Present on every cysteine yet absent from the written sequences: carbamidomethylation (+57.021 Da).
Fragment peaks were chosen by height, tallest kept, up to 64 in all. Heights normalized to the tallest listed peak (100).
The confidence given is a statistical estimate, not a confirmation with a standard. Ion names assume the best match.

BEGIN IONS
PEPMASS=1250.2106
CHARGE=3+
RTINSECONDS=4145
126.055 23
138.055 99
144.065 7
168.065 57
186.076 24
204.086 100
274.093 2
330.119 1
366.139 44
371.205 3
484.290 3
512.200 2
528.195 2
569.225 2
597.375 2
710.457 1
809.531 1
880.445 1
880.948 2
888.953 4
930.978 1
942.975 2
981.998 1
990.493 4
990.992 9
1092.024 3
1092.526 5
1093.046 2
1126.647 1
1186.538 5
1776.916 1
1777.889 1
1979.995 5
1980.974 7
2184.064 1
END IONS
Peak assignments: 371.205 y3 +HSK; 484.290 y4 +I; 597.375 y5 +I; 710.457 y6 +I; 809.531 y7 +V; 1126.647 y10 +TTD; 138.055 HexNAc fragment oxonium; 144.065 HexNAc fragment oxonium; 168.065 HexNAc-2H2O oxonium; 186.076 HexNAc-H2O oxonium; 204.086 HexNAc oxonium; 366.139 HexHexNAc oxonium; 512.200 HexHexNAcFuc oxonium; 528.195 Hex2HexNAc oxonium; 888.953 Y0²⁺; 990.493 Y1²⁺; 1092.024 Y2²⁺; 1776.916 Y0; 1979.995 Y1; 990.992 Y1²⁺ 13C; 1092.526 Y2²⁺ 13C
Hits:
#1 FTCN(+1971.72)QTTDVIIIHSK (0.90)
Elemental formula: C153H250N26O79S
Theoretical neutral mass: 3747.6065 Da
Residues whose order the peaks leave open: F1-Q5, T6-D8, H13-K15

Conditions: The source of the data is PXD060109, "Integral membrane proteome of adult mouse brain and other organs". Sample: Mus musculus. Digestion of the proteins employed trypsin.